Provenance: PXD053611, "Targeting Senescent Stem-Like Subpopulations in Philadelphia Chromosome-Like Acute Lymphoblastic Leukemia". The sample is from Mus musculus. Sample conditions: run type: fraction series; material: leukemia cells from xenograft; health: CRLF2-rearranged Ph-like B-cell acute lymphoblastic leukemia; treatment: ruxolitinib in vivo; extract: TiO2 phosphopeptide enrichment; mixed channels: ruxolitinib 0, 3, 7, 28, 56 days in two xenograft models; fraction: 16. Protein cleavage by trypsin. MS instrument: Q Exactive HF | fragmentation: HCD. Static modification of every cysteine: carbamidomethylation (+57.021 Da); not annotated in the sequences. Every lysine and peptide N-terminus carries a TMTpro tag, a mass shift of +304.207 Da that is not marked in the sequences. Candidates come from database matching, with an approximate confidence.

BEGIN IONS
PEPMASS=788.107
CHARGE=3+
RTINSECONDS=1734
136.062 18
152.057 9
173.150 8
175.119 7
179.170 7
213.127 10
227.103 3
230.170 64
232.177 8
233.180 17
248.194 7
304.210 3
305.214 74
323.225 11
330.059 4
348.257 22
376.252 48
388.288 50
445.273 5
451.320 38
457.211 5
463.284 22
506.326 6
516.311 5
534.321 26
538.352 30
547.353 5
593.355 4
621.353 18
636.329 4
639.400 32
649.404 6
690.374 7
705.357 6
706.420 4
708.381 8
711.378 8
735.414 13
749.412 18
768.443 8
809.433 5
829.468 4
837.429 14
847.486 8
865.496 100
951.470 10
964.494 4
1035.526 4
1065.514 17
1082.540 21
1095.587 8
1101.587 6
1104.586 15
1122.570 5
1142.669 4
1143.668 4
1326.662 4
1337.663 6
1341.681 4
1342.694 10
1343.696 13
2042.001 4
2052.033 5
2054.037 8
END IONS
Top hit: ASASSENNKPETSK, 0.99
Formula: C81[13C]21H171N21[15N]6O35; Theoretical neutral mass: 2361.2958 Da; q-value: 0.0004; From protein: Integrin alpha-D (Itgad, Q3V0T4); Residues: 902-915; Organism: Mus musculus; Neutral mass: 2361.299 Da; Stretches of unproven order: none
Matched peaks:
227.103,int PE
305.214,tag ion
348.257,a(1)
376.252,b(1)
445.273,b(2)-H2O
451.320,y(1)
463.284,b(2)
506.326,a(3)
516.311,b(3)-H2O
534.321,b(3)
538.352,y(2)
547.353,int NK
593.355,a(4)
621.353,b(4)
639.400,y(3)
649.404,y(6) 2+
690.374,b(5)-H2O
706.420,y(7) 2+
708.381,b(5)
749.412,b(9) 2+
768.443,y(4)
809.433,a(6)
837.429,b(6)
847.486,y(5)-H2O
865.496,y(5)
951.470,b(7)
1065.514,b(8)